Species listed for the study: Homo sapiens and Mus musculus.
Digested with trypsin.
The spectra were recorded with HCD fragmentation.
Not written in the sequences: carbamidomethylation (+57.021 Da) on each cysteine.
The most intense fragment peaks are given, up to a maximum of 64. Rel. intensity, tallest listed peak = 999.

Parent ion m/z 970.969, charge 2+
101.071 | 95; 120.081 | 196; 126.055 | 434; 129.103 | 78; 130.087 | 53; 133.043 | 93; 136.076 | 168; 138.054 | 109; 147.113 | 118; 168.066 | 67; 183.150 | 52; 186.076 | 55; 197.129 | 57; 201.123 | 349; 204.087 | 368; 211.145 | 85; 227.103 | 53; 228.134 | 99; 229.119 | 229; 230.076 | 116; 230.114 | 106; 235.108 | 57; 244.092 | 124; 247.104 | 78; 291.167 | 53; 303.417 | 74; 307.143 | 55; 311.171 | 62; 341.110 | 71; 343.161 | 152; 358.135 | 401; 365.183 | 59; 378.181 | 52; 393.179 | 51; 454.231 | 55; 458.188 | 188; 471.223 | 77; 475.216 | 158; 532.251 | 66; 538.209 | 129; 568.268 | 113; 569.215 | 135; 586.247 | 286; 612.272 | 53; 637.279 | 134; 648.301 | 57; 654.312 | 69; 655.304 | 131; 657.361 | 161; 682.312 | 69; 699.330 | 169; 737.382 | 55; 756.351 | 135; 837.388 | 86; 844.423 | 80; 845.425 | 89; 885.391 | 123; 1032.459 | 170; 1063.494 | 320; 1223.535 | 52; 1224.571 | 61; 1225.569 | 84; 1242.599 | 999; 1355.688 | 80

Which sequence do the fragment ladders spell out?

With m/z 970.969 and charge 2+, the precursor has a neutral mass of 1939.923 Da.

Reading the y ions from the C-terminus, with water plus a proton (19.018) as the start:
y1 147.113: +128.095 = K
y3 291.167: +144.054 = possibly G + S
y4 454.231: +163.064 = Y
y5 568.268: +114.037 = N
y6 655.304: +87.036 = S
y7 756.351: +101.047 = T
y8 885.391: +129.040 = E
y9 1032.459: +147.068 = F
y11 1242.599: +210.140 = possibly L/I + P
y12 1355.688: +113.089 = L/I
From the final y ion to the full peptide (MH+): 585.24 = a stretch that the mass alone does not identify

b ions, from the N-terminus, starting at a proton (1.007):
b2 229.119: +228.112 = possibly D + L/I, or E + V, or M + P
b3 343.161: +114.042 = N
b4 458.188: +115.027 = D
b5 586.247: +128.059 = Q
b6 699.330: +113.083 = L/I

Putting the steps together: {228.112}NDQL{210.140}FETSNY{144.054}K. This is not a full sequence. L is written for L/I.

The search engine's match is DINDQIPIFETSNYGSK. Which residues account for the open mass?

- DI: calculated 228.111, observed 228.112
- PI: calculated 210.137, observed 210.140
- GS: calculated 144.053, observed 144.054
Total: 1939.916 Da calculated, 1939.923 Da from the precursor.

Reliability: almost certain
Fragment matches: {"147.11": "y1", "291.17": "y3", "454.23": "y4", "568.27": "y5", "655.30": "y6", "756.35": "y7", "885.39": "y8", "1032.46": "y9", "1242.60": "y11", "1355.69": "y12", "229.12": "b2", "343.16": "b3", "458.19": "b4", "586.25": "b5", "699.33": "b6", "129.10": "y1-H2O", "130.09": "y1-NH3", "1225.57": "y11-NH3", "569.22": "b5-NH3", "201.12": "a2", "183.15": "IP-CO internal", "211.15": "IP internal", "228.13": "IN internal", "230.08": "ND internal", "244.09": "DQ internal", "358.14": "NDQ internal", "471.22": "INDQ internal", "101.07": "imm Q", "120.08": "imm F", "136.08": "imm Y"}